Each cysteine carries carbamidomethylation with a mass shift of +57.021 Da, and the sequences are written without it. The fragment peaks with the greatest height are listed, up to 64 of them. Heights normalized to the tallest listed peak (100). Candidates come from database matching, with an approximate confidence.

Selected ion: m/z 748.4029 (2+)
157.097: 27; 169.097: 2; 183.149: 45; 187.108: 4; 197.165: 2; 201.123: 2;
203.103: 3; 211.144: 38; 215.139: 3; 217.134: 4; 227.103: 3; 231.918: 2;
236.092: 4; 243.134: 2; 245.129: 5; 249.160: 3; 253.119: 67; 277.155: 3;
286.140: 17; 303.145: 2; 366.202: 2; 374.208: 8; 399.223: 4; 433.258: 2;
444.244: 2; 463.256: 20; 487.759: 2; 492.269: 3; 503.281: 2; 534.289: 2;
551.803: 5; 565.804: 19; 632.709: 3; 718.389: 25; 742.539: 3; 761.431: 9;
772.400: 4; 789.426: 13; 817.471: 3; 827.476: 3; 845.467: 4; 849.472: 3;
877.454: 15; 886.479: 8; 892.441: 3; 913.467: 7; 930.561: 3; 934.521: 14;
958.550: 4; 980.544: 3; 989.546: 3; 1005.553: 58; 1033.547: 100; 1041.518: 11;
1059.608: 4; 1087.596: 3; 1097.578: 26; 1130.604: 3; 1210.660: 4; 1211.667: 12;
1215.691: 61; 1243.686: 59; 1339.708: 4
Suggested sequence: GVELYRAPFPLYA
Chance of being right: 99%
Backbone bonds with an ion: 10 of 12; Protein: Guanine nucleotide-exchange factor SEC12 (Preb, Q9WUQ2); Position in protein: 6-18; Precursor neutral mass: 1494.791 Da; Residues whose order the peaks leave open: G1-V2, Y12-A13
Peak labels: 157.097 [b_2], 169.097 [internal-AP], 183.149 [internal-PL-CO], 211.144 [internal-PL], 215.139 [internal-EL-CO], 217.134 [internal-PF-CO], 243.134 [internal-EL], 245.129 [internal-PF], 249.160 [internal-LY-CO], 253.119 [y_2], 277.155 [internal-LY], 286.140 [b_3], 366.202 [y_3], 374.208 [internal-PLY], 399.223 [b_4], 433.258 [internal-LYR], 463.256 [y_4], 565.804 [b_10++], 718.389 [b_6], 761.431 [a_7], 772.400 [b_7-NH3], 789.426 [b_7], 886.479 [b_8], 934.521 [y_8], 1005.553 [a_9], 1033.547 [b_9], 1097.578 [y_9], 1130.604 [b_10], 1210.660 [y_10], 1215.691 [a_11], 1243.686 [b_11], 1339.708 [y_11]

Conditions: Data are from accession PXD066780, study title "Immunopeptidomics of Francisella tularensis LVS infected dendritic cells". The peptides were measured without protease digestion. Instrument used: Q Exactive.